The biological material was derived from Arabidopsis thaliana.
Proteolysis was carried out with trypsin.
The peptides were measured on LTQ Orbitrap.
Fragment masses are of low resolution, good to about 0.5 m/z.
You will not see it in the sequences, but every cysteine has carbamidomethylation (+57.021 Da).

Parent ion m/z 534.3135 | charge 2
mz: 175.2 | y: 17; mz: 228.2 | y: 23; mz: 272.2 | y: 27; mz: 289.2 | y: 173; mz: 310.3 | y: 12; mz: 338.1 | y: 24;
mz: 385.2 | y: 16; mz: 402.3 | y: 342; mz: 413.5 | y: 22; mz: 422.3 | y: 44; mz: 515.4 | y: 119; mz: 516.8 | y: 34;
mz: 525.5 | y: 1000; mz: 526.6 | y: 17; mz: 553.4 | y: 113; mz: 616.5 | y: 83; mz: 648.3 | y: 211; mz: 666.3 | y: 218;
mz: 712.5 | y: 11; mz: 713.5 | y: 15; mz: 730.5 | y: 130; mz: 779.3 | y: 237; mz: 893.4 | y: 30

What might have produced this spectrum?
[Gln->pyro-Glu]-QLINTLLNR
How sure: very high

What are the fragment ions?
y1 at 175.2, y2-NH3 at 272.2, y2 at 289.2, a3 at 310.3, b3 at 338.1, y3 at 402.3, y7-H2O 2+ at 413.5, y7 2+ at 422.3, y4 at 515.4, p-H2O 2+ at 525.5, b5 at 553.4, y5 at 616.5, b6-H2O at 648.3, b6 at 666.3, y6-H2O at 712.5, y6 at 730.5, b7 at 779.3, b8 at 893.4

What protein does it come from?
Phototropin-2 (PHOT2, P93025), residues 835 to 843 (shared; other genes: 1).

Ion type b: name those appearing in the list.
b3, b5, b6, b7 and b8.